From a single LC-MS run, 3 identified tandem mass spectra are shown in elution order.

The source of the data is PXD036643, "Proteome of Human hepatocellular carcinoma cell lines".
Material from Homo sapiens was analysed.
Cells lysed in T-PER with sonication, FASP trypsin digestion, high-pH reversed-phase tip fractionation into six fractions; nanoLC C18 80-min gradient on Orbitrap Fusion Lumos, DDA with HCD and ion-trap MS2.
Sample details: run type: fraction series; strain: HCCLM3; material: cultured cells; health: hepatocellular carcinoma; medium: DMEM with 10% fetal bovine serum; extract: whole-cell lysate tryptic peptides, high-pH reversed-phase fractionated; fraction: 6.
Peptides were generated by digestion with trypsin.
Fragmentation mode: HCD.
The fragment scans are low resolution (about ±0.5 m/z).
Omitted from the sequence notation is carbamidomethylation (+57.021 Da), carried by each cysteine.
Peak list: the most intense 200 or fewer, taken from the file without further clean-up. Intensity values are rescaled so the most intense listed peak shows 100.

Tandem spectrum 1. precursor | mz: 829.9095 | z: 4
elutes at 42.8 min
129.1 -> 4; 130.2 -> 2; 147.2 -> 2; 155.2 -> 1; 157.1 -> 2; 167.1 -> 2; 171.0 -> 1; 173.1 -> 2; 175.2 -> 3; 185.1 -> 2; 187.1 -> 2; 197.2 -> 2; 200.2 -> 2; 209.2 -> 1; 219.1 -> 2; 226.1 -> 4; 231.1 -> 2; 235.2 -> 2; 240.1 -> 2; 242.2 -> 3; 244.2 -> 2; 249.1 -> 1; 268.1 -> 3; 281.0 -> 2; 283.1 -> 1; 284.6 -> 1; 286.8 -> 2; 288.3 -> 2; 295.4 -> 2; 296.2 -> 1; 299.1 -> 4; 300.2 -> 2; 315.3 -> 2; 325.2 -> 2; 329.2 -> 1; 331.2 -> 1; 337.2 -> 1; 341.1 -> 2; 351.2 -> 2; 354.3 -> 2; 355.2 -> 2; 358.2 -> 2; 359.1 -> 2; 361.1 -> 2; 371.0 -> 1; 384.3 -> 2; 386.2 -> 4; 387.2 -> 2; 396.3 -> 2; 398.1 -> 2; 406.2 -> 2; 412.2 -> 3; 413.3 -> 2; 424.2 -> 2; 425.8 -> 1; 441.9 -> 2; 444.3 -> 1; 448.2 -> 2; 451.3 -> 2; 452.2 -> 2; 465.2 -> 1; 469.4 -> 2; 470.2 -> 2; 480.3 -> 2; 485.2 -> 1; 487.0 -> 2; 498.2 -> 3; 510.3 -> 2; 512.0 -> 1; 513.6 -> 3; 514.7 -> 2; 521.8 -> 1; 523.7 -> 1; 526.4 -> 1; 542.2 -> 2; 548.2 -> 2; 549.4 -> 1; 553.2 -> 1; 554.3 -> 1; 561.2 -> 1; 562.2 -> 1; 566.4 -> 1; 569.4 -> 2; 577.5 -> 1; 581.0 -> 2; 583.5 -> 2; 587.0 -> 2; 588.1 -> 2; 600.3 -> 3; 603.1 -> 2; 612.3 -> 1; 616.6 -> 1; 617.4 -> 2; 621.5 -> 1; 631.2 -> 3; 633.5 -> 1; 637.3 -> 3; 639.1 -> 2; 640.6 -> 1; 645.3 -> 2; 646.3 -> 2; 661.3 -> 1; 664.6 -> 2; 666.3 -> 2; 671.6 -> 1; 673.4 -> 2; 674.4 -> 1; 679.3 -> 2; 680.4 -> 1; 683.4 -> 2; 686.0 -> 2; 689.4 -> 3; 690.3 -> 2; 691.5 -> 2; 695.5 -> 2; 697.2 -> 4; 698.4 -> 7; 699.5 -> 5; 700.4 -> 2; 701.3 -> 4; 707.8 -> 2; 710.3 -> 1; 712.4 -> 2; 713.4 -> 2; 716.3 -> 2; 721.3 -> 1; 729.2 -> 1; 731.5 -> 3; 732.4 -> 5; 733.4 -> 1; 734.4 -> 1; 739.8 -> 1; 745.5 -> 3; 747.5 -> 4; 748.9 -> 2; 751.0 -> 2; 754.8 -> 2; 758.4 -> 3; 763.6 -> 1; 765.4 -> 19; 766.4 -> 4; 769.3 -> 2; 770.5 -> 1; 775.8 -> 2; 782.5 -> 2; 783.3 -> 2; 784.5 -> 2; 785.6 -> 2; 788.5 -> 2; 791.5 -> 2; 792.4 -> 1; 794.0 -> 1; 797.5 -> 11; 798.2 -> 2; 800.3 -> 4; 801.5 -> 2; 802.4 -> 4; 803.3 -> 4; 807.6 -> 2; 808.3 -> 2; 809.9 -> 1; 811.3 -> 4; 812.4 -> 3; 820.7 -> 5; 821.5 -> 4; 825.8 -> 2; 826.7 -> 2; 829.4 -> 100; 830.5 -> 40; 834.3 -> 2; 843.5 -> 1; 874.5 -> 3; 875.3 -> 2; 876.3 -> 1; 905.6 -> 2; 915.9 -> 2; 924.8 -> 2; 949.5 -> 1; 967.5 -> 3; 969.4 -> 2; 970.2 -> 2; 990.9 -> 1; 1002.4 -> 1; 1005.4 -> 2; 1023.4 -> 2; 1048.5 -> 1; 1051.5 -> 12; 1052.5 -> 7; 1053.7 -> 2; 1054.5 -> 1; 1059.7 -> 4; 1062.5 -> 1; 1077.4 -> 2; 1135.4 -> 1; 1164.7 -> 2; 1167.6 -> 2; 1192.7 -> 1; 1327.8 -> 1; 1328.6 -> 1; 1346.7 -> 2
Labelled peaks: 147.2 [y1] | 386.2 [y4] | 698.4 [y7] | 1051.5 [y10] | 1164.7 [y11] | 874.5 [y17^2+] | 173.1 [b2] | 1077.4 [b11] | 387.2 [y4 M+1] | 1052.5 [y10 M+1]
Best candidate: ATSPLCTSTASMVSSSPSTPSNIPQKPSQPAAK selected as M+1
Match confidence: very likely
Other candidates: none in contention

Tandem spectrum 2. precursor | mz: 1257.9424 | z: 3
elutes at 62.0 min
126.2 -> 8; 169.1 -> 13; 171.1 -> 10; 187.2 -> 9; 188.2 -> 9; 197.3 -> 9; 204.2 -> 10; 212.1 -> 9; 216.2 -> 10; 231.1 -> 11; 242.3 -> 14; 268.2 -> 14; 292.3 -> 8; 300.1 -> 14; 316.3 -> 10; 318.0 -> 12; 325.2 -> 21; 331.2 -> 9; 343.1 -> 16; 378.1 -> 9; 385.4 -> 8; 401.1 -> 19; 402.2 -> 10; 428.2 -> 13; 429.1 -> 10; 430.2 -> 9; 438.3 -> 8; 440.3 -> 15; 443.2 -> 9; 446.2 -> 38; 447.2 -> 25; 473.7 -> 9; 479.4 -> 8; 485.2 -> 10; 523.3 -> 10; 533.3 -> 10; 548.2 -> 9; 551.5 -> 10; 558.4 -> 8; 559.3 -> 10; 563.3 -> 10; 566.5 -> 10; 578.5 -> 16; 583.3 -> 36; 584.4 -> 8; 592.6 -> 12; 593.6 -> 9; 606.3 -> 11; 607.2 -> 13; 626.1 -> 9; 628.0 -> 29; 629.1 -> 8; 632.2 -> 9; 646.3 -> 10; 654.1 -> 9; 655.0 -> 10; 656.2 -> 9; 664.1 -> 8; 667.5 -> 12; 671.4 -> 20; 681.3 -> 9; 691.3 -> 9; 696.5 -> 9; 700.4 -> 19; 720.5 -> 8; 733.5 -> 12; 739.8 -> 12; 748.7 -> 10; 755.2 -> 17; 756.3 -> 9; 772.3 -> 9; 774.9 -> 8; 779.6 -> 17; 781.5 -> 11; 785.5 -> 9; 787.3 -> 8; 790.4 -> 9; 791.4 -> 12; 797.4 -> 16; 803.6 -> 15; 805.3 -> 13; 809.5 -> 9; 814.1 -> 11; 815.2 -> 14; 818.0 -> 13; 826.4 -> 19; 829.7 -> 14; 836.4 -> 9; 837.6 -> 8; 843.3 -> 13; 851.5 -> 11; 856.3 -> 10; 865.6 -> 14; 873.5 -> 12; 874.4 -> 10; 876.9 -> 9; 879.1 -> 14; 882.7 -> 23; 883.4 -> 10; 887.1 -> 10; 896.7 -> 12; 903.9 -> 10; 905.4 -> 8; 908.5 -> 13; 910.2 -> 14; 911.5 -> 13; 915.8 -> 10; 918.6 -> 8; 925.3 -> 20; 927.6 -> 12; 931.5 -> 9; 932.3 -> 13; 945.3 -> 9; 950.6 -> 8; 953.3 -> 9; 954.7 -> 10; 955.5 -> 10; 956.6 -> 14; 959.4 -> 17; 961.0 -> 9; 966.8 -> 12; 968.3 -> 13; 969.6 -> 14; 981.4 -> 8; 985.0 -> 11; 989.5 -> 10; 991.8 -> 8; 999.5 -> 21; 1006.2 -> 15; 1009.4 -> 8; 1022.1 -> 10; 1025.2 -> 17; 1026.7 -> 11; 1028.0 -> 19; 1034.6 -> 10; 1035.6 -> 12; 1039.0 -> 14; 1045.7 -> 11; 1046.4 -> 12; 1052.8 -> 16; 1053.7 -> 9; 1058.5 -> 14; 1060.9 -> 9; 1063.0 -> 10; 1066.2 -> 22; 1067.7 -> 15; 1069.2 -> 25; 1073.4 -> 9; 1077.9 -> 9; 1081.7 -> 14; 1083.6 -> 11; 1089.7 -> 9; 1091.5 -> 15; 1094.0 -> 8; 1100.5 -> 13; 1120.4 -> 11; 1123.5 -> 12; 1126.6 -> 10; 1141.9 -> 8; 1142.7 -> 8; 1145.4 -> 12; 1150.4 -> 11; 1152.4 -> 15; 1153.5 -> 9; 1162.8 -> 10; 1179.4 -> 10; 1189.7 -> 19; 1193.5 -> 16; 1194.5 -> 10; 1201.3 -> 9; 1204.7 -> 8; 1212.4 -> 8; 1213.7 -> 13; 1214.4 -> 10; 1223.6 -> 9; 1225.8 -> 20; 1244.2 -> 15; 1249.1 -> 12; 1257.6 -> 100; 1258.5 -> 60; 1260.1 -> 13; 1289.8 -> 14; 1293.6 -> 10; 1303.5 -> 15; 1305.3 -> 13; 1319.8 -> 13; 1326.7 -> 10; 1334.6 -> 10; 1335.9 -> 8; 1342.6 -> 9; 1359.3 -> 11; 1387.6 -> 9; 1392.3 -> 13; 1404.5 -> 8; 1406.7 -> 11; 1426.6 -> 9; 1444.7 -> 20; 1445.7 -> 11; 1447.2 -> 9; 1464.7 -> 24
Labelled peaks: 446.2 [y4] | 583.3 [y5] | 696.5 [y6] | 882.7 [y8] | 1189.7 [y11] | 1444.7 [y14] | 1359.3 [y25^2+] | 1464.7 [y27^2+] | 216.2 [b2] | 772.3 [b8] | 843.3 [b9] | 331.2 [y3-H2O] | 559.3 [b6-NH3] | 1334.6 [b14-NH3] | 584.4 [y5 M+1] | 1445.7 [y14 M+1]
Best candidate: NTSGSEPVAPNLPSDLSQQMCLPASHAVSVIHPSSR selected as M+1
Match confidence: very likely
Other candidates: none in contention

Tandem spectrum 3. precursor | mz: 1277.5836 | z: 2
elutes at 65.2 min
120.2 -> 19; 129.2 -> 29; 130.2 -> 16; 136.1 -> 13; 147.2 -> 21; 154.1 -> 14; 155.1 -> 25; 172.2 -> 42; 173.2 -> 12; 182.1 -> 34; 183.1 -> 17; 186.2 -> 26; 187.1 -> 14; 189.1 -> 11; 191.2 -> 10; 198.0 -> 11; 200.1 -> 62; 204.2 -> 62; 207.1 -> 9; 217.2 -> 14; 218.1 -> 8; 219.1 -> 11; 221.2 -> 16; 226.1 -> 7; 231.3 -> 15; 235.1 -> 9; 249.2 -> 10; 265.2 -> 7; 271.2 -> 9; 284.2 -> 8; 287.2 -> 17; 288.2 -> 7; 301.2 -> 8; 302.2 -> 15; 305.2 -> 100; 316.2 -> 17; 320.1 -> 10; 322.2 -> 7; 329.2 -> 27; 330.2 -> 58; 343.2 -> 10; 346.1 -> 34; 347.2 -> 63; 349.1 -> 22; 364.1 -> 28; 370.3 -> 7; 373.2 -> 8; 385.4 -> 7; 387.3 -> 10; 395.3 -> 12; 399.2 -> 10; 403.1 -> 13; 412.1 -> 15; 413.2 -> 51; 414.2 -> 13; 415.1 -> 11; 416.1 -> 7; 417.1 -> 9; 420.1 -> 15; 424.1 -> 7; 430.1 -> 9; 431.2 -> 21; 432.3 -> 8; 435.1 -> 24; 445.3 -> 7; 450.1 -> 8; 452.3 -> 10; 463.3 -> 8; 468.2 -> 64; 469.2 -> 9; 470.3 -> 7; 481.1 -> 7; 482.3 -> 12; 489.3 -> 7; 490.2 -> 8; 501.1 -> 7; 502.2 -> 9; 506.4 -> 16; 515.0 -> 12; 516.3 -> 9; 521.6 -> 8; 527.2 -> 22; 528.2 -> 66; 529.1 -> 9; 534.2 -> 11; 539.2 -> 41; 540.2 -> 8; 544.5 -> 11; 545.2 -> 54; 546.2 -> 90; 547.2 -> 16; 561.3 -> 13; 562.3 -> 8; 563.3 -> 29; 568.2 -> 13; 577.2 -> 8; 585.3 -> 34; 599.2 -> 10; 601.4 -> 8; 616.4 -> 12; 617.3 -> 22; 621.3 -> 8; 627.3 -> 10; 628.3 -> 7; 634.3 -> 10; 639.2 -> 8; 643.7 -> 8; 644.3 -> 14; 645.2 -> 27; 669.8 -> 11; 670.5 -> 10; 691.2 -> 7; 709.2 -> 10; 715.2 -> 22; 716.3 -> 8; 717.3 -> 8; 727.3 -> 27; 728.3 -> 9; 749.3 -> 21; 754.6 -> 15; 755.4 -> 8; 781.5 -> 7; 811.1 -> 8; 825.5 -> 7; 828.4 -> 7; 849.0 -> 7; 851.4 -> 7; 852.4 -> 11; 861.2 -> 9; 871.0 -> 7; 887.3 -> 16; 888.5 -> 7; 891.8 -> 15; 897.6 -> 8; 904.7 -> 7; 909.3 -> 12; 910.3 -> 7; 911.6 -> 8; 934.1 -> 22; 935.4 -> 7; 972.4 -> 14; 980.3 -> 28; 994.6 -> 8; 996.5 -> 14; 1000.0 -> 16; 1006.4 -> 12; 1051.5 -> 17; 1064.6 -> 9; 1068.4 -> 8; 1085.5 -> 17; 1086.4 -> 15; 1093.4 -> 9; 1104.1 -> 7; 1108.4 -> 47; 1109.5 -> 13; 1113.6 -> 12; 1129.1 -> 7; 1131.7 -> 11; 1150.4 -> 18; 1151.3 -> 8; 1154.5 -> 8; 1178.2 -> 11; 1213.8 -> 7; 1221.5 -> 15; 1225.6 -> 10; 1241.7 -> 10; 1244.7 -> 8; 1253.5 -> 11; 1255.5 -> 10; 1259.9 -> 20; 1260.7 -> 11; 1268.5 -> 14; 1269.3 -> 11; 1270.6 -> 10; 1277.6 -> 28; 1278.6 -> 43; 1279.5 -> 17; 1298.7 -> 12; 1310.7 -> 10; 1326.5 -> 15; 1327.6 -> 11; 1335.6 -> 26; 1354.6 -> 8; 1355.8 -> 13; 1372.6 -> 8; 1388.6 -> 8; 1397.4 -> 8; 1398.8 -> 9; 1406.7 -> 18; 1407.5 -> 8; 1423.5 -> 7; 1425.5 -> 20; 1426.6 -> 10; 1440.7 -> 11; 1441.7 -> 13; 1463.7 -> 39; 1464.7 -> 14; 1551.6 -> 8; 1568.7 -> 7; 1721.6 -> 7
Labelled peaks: 147.2 [y1] | 204.2 [y2] | 305.2 [y3] | 468.2 [y4] | 539.2 [y5] | 670.5 [y6] | 887.3 [y8] | 1441.7 [y15] | 1178.2 [y24^2+] | 1213.8 [y25^2+] | 200.1 [b2] | 347.2 [b3] | 585.3 [b5] | 755.4 [b7] | 1113.6 [b11] | 1298.7 [b13] | 129.2 [y1-H2O] | 287.2 [y3-H2O] | 1068.4 [y11-H2O] | 182.1 [b2-H2O] | 329.2 [b3-H2O] | 330.2 [b3-NH3] | 430.1 [b4-H2O] | 431.2 [b4-NH3] | 568.2 [b5-NH3] | 172.2 [a2] | 828.4 [a8] | 972.4 [a10] | 727.3 [y7 or a7] | 120.2 [imm F] | 136.1 [imm Y] | 432.3 [b4-NH3 M+1] | 469.2 [y4 M+1] | 540.2 [y5 M+1] | 888.5 [y8 M+1]
Best candidate: QAFTDVATGSLGQGLGAACGMAYTGK with a sodium ion in place of a proton (+21.982 Da); the site is not settled
Match confidence: very likely
Other candidates: none in contention